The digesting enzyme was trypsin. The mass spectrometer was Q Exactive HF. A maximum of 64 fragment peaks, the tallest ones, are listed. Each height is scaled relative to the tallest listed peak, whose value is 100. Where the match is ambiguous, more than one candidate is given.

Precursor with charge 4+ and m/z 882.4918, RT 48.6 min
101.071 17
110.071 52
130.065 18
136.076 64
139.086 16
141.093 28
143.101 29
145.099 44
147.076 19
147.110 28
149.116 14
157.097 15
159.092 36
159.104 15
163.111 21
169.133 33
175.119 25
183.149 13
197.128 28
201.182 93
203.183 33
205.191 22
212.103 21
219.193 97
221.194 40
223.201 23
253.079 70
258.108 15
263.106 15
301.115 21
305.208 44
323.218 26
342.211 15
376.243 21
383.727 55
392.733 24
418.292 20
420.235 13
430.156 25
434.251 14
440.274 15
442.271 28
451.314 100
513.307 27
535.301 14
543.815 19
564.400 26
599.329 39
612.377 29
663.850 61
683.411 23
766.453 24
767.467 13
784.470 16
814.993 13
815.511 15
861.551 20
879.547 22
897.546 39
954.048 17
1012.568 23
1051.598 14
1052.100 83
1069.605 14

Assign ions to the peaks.
451.314 = y1, 564.400 = y2, 1012.568 = y6, 814.993 = y9^2, 954.048 = y11^2, 1052.100 = y13^2, 442.271 = b1, 513.307 = b2, 612.377 = b3, 683.411 = b4, 342.211 = b4^2, 784.470 = b5, 392.733 = b5^2, 897.546 = b6, 766.453 = b5-H2O, 383.727 = b5-H2O^2, 440.274 = b6-H2O^2, 101.071 = imm(Q), 110.071 = imm(H), 136.076 = imm(Y)

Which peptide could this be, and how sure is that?
1) (itraq8)-HAVATINGQEVPVYDAIK(itraq8)DDAFLK(itraq8) (confidence 0.98)

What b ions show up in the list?
b1, b2, b3, b4, b5 and b6.

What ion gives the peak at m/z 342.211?
The identity of the m/z 342.211 peak is b4^2: the first 4 residues (HAVA), charge 2+.